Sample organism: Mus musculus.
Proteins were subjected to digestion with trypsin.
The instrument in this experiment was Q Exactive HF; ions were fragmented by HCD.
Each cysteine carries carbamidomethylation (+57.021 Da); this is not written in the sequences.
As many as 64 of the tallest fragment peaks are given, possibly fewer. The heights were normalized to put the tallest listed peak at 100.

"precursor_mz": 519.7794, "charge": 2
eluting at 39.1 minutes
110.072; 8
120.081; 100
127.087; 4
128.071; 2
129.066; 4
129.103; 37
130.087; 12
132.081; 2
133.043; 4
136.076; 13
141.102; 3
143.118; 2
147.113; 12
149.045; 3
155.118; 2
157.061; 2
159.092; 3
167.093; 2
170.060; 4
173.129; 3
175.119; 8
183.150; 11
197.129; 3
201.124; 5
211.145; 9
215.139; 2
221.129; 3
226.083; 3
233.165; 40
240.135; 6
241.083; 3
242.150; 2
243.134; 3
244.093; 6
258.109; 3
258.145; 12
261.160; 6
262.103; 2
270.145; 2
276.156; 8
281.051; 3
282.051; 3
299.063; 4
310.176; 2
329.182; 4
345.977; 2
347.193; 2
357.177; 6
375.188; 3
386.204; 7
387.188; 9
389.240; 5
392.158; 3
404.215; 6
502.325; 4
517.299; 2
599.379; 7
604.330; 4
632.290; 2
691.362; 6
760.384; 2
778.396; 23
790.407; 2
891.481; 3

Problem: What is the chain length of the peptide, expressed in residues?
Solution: 9 residues.

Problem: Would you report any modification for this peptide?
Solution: Nope.

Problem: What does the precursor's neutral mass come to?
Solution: It comes to 1037.544 Da, via (m/z − 1.00728) × 2.

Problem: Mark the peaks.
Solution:
y1 +K	147.113
y2 +E	276.156
y3 +Q	404.215
y4 +L	517.299
y5 +S	604.330
y6 +S	691.362
y7 +S	778.396
y8 +L	891.481
b2 +FL	261.160
y1-H2O	129.103
y1-NH3	130.087
y2-H2O	258.145
y3-H2O	386.204
y3-NH3	387.188
y7-H2O	760.384
a2	233.165
int(LS-CO)	173.129
int(LS)	201.124
int(LQ)	242.150
int(SSS-H2O)	244.093
int(QE)	258.109
int(SSS)	262.103
int(SLQ)	329.182
int(LSSS)	375.188
imm(F)	120.081

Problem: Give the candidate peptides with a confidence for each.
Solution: FLSSSLQEK, probability 99%

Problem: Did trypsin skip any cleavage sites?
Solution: None.

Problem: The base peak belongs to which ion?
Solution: At m/z 120.081 the ion is imm(F), which denotes the immonium ion of phenylalanine.

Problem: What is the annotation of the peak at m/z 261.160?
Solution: The peak at m/z 261.160 is b2: the first 2 residues (FL), charge 1+.